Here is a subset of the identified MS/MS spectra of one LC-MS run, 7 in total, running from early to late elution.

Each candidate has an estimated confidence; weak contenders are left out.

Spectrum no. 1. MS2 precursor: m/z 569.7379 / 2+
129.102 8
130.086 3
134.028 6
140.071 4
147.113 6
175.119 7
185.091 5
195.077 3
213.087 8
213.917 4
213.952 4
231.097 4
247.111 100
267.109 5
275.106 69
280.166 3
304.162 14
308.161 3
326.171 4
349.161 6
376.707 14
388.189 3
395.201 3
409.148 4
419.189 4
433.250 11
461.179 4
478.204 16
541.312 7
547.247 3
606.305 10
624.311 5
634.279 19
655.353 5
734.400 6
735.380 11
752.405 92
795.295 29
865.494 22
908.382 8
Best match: ETIC[+58.0055]SQDER (0.90)
Protein: Coronin-1C (Coro1c, Q9WUM4)
Assignments: 175.119 -> y1, 213.087 -> b2-H2O, 231.097 -> b2, 304.162 -> y2, 326.171 -> b3-H2O, 419.189 -> y3, 547.247 -> y4, 634.279 -> y5, 795.295 -> y6, 908.382 -> y7

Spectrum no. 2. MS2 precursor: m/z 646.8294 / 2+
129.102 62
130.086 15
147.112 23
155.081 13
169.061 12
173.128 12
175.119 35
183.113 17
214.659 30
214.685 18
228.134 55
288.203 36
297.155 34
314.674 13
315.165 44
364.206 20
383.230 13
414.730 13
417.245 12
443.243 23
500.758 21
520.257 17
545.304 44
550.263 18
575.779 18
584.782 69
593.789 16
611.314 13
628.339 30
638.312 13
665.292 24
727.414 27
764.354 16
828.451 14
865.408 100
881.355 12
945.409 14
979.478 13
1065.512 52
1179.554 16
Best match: INSITVDNC[+58.0055]KK (0.90)
Protein: Adenylyl cyclase-associated protein 1 (Cap1, P40124)
Assignments: 129.102 -> y1-H2O, 130.086 -> y1-NH3, 147.112 -> y1, 228.134 -> b2, 297.155 -> b3-H2O, 315.165 -> b3, 550.263 -> y4, 638.312 -> parent-NH3++, 665.292 -> y5, 764.354 -> y6, 865.408 -> y7, 1065.512 -> y9, 1179.554 -> y10

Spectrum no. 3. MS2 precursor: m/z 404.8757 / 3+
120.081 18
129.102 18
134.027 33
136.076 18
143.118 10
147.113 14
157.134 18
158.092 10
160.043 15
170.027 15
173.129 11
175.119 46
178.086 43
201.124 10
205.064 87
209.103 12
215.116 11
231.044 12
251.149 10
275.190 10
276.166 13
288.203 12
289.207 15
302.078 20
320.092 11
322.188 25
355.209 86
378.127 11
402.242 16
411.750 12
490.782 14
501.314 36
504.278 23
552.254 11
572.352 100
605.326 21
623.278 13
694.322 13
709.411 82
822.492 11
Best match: AC[+58.0055]SAIHAVNLR (0.90)
Protein: Protein flightless-1 homolog (Flii, Q9JJ28)
Assignments: 158.092 -> y1-NH3, 175.119 -> y1, 205.064 -> a2, 209.103 -> int HA, 251.149 -> int IH, 288.203 -> y2, 302.078 -> b3-H2O, 320.092 -> b3, 322.188 -> int AIH, 355.209 -> y6++, 402.242 -> y3, 411.750 -> y7++, 490.782 -> y9++, 501.314 -> y4, 572.352 -> y5, 709.411 -> y6, 822.492 -> y7

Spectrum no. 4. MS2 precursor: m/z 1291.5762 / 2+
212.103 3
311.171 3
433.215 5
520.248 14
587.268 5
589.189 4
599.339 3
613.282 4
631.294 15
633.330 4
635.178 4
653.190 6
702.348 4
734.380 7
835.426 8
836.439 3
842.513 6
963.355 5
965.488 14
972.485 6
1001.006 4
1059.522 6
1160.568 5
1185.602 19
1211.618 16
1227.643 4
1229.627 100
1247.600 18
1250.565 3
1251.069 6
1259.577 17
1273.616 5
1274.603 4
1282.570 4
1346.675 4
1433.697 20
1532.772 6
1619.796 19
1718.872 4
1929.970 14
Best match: M[+15.9949]SGEC[+58.0055]APNVSVSVSTSHTTISGGGSR (0.90)
Protein: Keratin, type II cytoskeletal 1 (KRT1, P04264)
Assignments: 212.103 -> int PN, 311.171 -> int PNV, 433.215 -> y5, 520.248 -> y6, 589.189 -> b6-CH4SO, 633.330 -> y7, 635.178 -> b6-H2O, 653.190 -> b6, 734.380 -> y8, 835.426 -> y9, 963.355 -> b9, 965.488 -> y20++, 972.485 -> y10, 1001.006 -> y21++, 1059.522 -> y11, 1160.568 -> y12, 1247.600 -> y13, 1259.577 -> parent-CH4SO++, 1282.570 -> parent-H2O++, 1346.675 -> y14, 1433.697 -> y15, 1532.772 -> y16, 1619.796 -> y17, 1718.872 -> y18, 1929.970 -> y20

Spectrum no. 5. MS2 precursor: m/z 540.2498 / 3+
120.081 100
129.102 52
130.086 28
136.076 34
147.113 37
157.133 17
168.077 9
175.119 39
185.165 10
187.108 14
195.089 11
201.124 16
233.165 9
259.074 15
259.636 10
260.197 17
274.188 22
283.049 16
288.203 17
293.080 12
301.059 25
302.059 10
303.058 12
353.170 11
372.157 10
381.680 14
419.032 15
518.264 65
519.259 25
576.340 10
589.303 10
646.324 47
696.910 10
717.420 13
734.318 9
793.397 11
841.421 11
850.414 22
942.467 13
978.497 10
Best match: M[+15.9949]GLGHEQGFGAPC[+58.0055]LK (0.90)
Protein: Testin (Tes, Q921W7)
Assignments: 120.081 -> F immonium, 129.102 -> y1-H2O, 130.086 -> y1-NH3, 147.113 -> y1, 195.089 -> int GH, 259.074 -> int PC[+58.0055], 259.636 -> y4++, 260.197 -> y2, 372.157 -> int PC[+58.0055]L, 518.264 -> y4, 589.303 -> y5, 646.324 -> y6, 793.397 -> y7, 850.414 -> y8

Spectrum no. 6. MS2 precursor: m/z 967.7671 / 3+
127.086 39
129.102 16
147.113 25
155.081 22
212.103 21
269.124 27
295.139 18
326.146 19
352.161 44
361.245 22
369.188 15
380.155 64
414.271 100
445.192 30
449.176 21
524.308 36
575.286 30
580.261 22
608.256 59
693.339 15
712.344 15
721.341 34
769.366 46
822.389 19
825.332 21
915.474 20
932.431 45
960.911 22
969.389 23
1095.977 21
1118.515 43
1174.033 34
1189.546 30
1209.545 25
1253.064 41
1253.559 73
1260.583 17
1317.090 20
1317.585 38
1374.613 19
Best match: GPNGASAGVAAQHSQC[+58.0055]FAAWYGHC[+58.0055]PGLK (0.90)
Protein: Pyruvate dehydrogenase E1 component subunit beta, mitochondrial (Pdhb, Q9D051)
Assignments: 127.086 -> a2, 129.102 -> y1-H2O, 147.113 -> y1, 155.081 -> b2, 212.103 -> int PN, 269.124 -> b3, 326.146 -> b4, 380.155 -> b5-NH3, 414.271 -> y4, 575.286 -> y5, 712.344 -> y6, 769.366 -> y7, 932.431 -> y8, 960.911 -> y16++, 1095.977 -> y19++, 1174.033 -> y21++, 1189.546 -> y10, 1209.545 -> y22++, 1253.064 -> y23++, 1253.559 -> y23++ M+1, 1260.583 -> y11, 1317.090 -> y25++, 1317.585 -> y25++ M+1

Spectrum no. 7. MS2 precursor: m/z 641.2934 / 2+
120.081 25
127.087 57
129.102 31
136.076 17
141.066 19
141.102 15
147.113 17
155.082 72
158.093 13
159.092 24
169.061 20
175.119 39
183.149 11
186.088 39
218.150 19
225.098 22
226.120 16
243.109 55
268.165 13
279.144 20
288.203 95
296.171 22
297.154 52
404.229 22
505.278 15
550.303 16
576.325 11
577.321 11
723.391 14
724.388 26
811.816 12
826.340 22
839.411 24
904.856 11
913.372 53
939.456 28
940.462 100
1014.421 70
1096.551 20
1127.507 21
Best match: GPLTSC[+58.0055]DFDLR (0.90)
Protein: Dedicator of cytokinesis protein 8 (Dock8, Q8C147)
Assignments: 120.081 -> F immonium, 127.087 -> a2, 155.082 -> b2, 158.093 -> y1-NH3, 175.119 -> y1, 268.165 -> b3, 288.203 -> y2, 550.303 -> y4, 826.340 -> y6, 913.372 -> y7, 1014.421 -> y8, 1127.507 -> y9

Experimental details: Source organism: Mus musculus. Conditions of this sample: material: bone marrow-derived macrophages; genotype: wild type; treatment: LPS plus ATP; dose: LPS 500 ng/mL, ATP 5 mM; extract: anti-ASC immunoprecipitation. Digested with trypsin. MS2 spectra: HCD, acquired on Q Exactive HF.